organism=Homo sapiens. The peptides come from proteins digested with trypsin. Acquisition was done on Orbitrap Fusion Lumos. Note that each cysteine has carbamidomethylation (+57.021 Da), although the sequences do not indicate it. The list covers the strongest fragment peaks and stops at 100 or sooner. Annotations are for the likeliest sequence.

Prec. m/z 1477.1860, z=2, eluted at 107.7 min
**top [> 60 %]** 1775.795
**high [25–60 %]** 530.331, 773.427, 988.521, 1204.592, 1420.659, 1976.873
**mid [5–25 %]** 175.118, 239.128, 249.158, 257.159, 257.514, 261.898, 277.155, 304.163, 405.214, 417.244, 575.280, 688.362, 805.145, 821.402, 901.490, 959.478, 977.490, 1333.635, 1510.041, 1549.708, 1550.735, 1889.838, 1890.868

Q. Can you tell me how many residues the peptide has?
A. Length: 26 residues.

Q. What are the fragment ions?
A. 1775.795 (y15); 1976.873 (y17); 773.427 (y6); 988.521 (y8); 1420.659 (y12); 1204.592 (y10); 530.331 (y4); 417.244 (y3); 304.163 (y2); 405.214 (b3); 959.478 (b9-18); 1889.838 (y16); 977.490 (b9); 1333.635 (y11); 901.490 (y7); 821.402 (b7); 688.362 (b6-18); 175.118 (y1); 1549.708 (y13); 575.280 (b5-18); 249.158 (a2); 277.155 (b2)

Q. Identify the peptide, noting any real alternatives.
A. YLQTSLDGVSNPEESESESQGWLLER - 0.99

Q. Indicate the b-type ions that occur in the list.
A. b2, b3, b7 and b9.

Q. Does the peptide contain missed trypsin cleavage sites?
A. It has none.